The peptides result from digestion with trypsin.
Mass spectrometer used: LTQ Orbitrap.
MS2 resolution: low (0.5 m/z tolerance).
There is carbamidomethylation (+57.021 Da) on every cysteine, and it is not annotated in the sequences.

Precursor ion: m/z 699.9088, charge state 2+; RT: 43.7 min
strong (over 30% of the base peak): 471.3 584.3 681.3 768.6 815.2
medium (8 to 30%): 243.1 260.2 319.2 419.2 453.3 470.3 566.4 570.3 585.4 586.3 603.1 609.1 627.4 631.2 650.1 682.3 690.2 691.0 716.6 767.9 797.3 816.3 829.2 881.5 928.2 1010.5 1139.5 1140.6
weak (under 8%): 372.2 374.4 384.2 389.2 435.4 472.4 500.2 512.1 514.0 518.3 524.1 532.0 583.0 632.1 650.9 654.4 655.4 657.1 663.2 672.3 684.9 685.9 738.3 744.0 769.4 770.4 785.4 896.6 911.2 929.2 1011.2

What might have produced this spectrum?
1. VCEEIAIIPSK[Label:13C(6)]K[Label:13C(6)] [very high]

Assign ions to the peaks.
y(4) (471.3) | y(5) (584.3) | y(7) (768.6) | y(8) (881.5) | y(9) (1010.5) | y(10) (1139.5) | y(10)(2+) (570.3) | b(2) (260.2) | b(3) (389.2) | b(4) (518.3) | b(5) (631.2) | b(7) (815.2) | b(8) (928.2) | y(4)-18 (453.3) | y(5)-18 (566.4) | b(4)-18 (500.2) | b(7)-18 (797.3) | a(5) (603.1) | y(4) isotope (472.4) | y(5) isotope (585.4) | b(5) isotope (632.1) | y(7) isotope (769.4) | b(7) isotope (816.3) | b(8) isotope (929.2) | y(10) isotope (1140.6)

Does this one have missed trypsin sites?
Missed sites: 0.